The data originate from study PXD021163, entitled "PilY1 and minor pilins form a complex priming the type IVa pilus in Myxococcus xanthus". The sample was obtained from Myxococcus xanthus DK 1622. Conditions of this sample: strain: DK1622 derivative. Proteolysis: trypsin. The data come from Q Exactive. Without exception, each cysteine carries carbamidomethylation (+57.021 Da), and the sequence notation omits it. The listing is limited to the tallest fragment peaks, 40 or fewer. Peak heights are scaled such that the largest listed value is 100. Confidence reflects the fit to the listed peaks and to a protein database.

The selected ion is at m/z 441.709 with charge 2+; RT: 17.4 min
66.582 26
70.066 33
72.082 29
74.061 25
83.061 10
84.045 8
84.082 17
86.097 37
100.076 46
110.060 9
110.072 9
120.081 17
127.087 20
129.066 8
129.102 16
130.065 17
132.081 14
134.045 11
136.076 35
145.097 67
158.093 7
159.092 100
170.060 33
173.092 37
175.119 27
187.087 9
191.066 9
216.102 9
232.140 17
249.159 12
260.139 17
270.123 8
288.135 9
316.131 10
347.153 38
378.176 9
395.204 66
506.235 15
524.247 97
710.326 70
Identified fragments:
  175.12 y1
  232.14 y2
  395.20 y3
  524.25 y4
  710.33 y5
  173.09 b2
  158.09 y1-NH3
  378.18 y3-NH3
  506.24 y4-H2O
  347.15 y5-NH3^2
  145.10 a2
  260.14 TW-CO internal
  270.12 TW-H2O internal
  288.14 TW internal
  316.13 WE internal
  74.06 immonium T
  84.05 immonium E-H2O
  136.08 immonium Y
  159.09 immonium W
Assignment: ATWEYGR - near certain
Mods: none
Molecular formula: C40H55N11O12
Monoisotopic mass: 881.4032 Da
Explained intensity: 63%
Cleavages seen: 5 of 6
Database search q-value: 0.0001
Observed mass: 881.403 Da